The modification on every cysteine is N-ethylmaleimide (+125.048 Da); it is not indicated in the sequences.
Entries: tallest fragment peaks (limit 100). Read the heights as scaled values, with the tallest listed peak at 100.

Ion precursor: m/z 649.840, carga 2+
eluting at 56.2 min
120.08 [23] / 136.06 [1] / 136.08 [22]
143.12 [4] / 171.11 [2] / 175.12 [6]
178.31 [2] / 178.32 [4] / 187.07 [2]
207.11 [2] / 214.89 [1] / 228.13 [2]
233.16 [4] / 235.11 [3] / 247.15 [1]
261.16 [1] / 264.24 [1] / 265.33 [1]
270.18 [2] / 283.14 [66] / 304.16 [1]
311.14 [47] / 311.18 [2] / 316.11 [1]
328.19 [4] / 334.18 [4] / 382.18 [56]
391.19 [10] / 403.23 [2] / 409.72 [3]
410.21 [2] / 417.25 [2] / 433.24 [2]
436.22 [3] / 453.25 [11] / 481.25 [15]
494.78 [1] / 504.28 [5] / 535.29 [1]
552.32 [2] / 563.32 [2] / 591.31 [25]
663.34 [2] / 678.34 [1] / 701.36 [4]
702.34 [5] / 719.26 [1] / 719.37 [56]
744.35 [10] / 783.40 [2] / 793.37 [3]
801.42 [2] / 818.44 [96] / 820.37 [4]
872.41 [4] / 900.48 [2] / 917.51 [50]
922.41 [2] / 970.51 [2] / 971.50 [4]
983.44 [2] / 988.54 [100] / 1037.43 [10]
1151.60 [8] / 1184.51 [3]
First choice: FYAVVQSISER
Match probability: 0.99
Alternative assignments: none in contention
Theoretical neutral mass: 1297.6667 Da
Explained intensity: 88%
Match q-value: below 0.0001
Measured neutral mass: 1297.665 Da
Order taken from the database: none
Fragment ions: 175.12: y1, 304.16: y2, 391.19: y3, 504.28: y4, 591.31: y5, 719.37: y6, 818.44: y7, 409.72: y7^2+, 917.51: y8, 988.54: y9, 494.78: y9^2+, 1151.60: y10, 311.14: b2, 382.18: b3, 481.25: b4, 701.36: y6-H2O, 702.34: y6-NH3, 801.42: y7-NH3, 900.48: y8-NH3, 283.14: a2, 453.25: a4, 143.12: int(AV-CO), 171.11: int(AV), 207.11: int(YA-CO), 228.13: int(VQ), 235.11: int(YA), 270.18: int(AVV), 334.18: int(YAV), 433.24: int(YAVV), 120.08: Imm-F, 136.08: Imm-Y

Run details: The study covers Yarrowia lipolytica and Rhodotorula toruloides. Sample details: strain: IFO0880; material: cells; method: label-free data-dependent acquisition, Orbitrap Fusion Lumos. Protease: trypsin. Ions fragmented via HCD.